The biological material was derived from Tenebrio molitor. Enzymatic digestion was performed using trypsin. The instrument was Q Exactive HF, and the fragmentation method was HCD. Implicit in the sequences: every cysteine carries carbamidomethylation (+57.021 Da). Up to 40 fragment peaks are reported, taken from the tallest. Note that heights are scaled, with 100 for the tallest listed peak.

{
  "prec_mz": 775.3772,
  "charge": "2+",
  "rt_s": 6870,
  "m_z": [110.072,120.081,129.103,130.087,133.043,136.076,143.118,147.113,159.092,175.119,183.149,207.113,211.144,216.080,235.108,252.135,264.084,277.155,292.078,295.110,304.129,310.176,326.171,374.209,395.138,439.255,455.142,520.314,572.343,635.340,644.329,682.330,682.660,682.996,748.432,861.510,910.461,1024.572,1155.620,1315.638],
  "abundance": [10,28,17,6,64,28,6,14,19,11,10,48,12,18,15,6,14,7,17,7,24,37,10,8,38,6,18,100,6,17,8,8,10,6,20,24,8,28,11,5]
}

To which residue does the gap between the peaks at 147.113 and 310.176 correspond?
The two peaks differ by 163.063; this matches tyrosine (Y), residue mass 163.063.

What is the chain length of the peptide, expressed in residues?
Residues: 12.

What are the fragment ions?
immonium F = 120.081; y1-H2O = 129.103; y1-NH3 = 130.087; immonium C(cam) = 133.043; immonium Y = 136.076; y1 = 147.113; int. PI-CO = 183.149; a2 = 207.113; int. PI = 211.144; b2 = 235.108; int. CM-CO = 264.084; int. YI = 277.155; int. CM = 292.078; int. MY = 295.110; y2 = 310.176; int. LDP = 326.171; int. PIY = 374.209; b3 = 395.138; int. ILDP = 439.255; int. CMY = 455.142; y4 = 520.314; y5 = 635.340; y7 = 861.510; y8 = 1024.572; y9 = 1155.620; y10 = 1315.638

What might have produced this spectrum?
SFCMYILDPIYK (99%)

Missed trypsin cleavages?
No missed sites.